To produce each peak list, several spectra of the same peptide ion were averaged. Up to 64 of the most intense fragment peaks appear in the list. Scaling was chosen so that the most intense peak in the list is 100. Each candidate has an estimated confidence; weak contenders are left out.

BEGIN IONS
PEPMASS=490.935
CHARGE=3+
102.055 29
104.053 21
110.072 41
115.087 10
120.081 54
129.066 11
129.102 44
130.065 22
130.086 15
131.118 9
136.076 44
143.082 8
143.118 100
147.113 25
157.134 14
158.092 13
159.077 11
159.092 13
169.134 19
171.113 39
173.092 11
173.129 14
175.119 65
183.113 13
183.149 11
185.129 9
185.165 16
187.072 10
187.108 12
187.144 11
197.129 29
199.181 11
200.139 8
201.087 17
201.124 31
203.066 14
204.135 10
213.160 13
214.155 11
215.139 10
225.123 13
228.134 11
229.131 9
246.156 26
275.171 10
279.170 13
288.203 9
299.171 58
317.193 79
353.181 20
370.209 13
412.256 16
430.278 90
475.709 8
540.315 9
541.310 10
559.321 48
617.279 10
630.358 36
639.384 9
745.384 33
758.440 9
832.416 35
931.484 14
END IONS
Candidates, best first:
1. GIQLQVSDAELAAR, probability 99%
Modified residues: none
Formula: C62H107N19O22
Matched intensity: 60%
Bonds covered: 12 of 13
Protein match: Dihydroxy-acid dehydratase (ilvD, P05791)
Position in protein: 555-568
Organism: Escherichia coli
Peak assignments: 102.055 imm(E); 115.087 int(AA-28); 143.082 int(AA); 143.118 a_2; 157.134 int(LA-28); 158.092 y_1-17; 159.077 int(DA-28); 171.113 b_2; 173.092 int(AE-28); 175.119 y_1; 185.129 int(LA); 187.072 int(DA); 187.108 int(VS); 200.139 int(QV-28); 201.087 int(AE); 203.066 int(SD); 228.134 int(QV); 229.131 y_2-17; 246.156 y_2; 299.171 b_3; 317.193 y_3; 370.209 int(QLQ); 412.256 b_4; 430.278 y_4; 540.315 b_5; 541.310 y_5-18; 559.321 y_5; 630.358 y_6; 639.384 b_6; 745.384 y_7; 832.416 y_8; 931.484 y_9

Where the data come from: Sample origin: Escherichia coli. Fragmented by HCD.